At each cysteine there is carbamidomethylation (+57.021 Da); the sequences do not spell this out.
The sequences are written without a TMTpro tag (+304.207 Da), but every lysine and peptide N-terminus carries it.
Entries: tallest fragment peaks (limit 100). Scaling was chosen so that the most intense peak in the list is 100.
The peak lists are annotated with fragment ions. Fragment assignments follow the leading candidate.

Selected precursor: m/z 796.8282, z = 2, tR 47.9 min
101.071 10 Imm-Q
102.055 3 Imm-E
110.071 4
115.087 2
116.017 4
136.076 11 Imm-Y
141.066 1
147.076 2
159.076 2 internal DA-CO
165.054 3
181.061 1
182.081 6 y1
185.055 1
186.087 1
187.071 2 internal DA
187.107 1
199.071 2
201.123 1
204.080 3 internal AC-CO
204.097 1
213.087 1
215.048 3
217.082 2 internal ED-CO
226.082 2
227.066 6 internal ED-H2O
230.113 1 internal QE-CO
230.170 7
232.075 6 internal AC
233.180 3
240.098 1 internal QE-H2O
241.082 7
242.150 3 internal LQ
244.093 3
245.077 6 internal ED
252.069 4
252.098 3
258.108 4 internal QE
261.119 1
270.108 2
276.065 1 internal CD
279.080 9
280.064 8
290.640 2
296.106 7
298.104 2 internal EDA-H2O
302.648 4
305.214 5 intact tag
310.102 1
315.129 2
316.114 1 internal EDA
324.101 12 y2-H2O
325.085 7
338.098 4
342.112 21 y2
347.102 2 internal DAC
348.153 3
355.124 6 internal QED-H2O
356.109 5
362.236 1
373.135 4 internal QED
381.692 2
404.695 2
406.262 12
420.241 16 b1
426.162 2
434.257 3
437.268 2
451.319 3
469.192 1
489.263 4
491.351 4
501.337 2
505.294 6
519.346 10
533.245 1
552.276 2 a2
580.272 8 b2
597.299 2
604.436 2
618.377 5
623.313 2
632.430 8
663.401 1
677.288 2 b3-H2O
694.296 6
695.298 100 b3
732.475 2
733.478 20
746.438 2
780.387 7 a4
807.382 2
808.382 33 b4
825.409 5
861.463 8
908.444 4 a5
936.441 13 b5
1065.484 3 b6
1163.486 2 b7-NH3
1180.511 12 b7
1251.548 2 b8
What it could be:
* DCDLQEDACY (confidence 0.99)
Monoisotopic mass: 1591.6455 Da | Precursor error: -2.3 ppm | Share of listed intensity explained: 58% | Protein match: CCHC-type zinc finger nucleic acid binding protein (CNBP, P62633)

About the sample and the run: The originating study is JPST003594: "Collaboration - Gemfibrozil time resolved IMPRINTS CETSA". Organism of origin: Homo sapiens. Conditions of this sample: strain: PC3; fraction: 12. Peptides were generated by digestion with trypsin. Instrument used: Q Exactive. Fragmentation used: HCD.